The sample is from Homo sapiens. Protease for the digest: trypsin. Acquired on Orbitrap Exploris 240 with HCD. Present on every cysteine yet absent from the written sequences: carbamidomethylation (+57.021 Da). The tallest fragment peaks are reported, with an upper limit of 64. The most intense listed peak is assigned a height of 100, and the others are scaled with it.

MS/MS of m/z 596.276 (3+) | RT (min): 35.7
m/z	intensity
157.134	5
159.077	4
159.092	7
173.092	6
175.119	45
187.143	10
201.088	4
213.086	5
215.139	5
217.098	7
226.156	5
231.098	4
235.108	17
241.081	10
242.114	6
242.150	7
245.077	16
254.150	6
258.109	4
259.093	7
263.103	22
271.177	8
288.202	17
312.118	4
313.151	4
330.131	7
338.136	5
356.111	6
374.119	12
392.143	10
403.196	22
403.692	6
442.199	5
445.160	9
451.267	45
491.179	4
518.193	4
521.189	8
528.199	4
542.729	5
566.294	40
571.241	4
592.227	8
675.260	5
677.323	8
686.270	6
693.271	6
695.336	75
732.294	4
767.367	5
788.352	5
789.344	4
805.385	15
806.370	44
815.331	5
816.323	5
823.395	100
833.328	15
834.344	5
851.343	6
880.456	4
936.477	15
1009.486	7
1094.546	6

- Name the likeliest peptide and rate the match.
  1. FDEEATGTIQEDYLR: confident, 99%

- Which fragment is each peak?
  y1: 175.12
y2: 288.20
y3: 451.27
y4: 566.29
y5: 695.34
y6: 823.40
y7: 936.48
y9: 1094.55
b2: 263.10
b3: 392.14
b4: 521.19
b5: 592.23
b6: 693.27
b8: 851.34
y2-NH3: 271.18
y5-H2O: 677.32
y6-H2O: 805.39
y6-NH3: 806.37
y6-H2O²⁺: 403.20
y6-NH3²⁺: 403.69
b6-H2O: 675.26
b8-H2O: 833.33
a2: 235.11
internal TG: 159.08
internal AT: 173.09
internal TI-CO: 187.14
internal EA: 201.09
internal TI: 215.14
internal EE-CO: 231.10
internal EE-H2O: 241.08
internal IQ: 242.15
internal DE: 245.08
internal QE: 258.11
internal EE: 259.09
internal EEA-H2O: 312.12
internal EEA: 330.13
internal DEE-H2O: 356.11
internal DEE: 374.12
internal DEEA: 445.16

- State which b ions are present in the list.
  b2, b3, b4, b5, b6 and b8.

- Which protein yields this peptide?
  Myosin regulatory light chain 12A (MYL12A, P19105), residues 109 to 123; the same sequence is also encoded elsewhere (other genes: 1).

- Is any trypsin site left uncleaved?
  Zero missed sites.